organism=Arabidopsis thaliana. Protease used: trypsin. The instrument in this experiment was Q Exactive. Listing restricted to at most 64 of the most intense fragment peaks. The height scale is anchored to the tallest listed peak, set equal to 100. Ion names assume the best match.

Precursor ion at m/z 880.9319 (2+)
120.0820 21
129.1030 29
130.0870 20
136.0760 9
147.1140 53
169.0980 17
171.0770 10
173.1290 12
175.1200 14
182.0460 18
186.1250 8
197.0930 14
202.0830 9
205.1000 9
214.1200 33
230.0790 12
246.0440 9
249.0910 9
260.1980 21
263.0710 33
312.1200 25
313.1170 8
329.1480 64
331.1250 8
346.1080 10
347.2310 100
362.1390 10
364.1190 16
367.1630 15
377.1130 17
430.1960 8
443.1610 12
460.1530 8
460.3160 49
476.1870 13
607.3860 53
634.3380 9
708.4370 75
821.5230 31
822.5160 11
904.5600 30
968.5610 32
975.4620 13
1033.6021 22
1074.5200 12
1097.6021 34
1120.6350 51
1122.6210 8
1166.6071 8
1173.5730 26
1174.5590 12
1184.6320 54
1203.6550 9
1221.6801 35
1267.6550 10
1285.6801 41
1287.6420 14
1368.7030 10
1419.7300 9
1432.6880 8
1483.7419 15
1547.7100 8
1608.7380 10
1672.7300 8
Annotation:
* 120.0820 = immonium F
* 129.1030 = y1-18
* 130.0870 = y1-17
* 147.1140 = y1
* 186.1250 = a2
* 197.0930 = b2-17
* 202.0830 = int(ND-28)
* 214.1200 = b2
* 230.0790 = int(ND)
* 249.0910 = int(M[Oxidation]T)
* 260.1980 = y2
* 263.0710 = int(DM[Oxidation])
* 312.1200 = b3-17
* 329.1480 = b3
* 346.1080 = int(DM[Oxidation]T-18)
* 347.2310 = y3
* 364.1190 = int(DM[Oxidation]T)
* 377.1130 = int(NDM[Oxidation])
* 460.3160 = y4
* 476.1870 = b4
* 607.3860 = y5
* 634.3380 = y11-18^2
* 708.4370 = y6
* 821.5230 = y7
* 904.5600 = y8-64
* 968.5610 = y8
* 1033.6021 = y9-64
* 1097.6021 = y9
* 1120.6350 = y10-64
* 1166.6071 = y10-18
* 1184.6320 = y10
* 1221.6801 = y11-64
* 1267.6550 = y11-18
* 1285.6801 = y11
* 1483.7419 = y13-64
Possible peptides:
  VNDM[Oxidation]TSEM[Oxidation]ITFLSIK: 0.99
Modifications: oxidation on M4 and oxidation on M8; Molecular formula: C75H125N17O27S2; Calculated monoisotopic mass: 1759.8372 Da; Intensity explained: 77%; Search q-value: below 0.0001; Observed mass: 1759.849 Da; Stretches of unproven order: V1-N2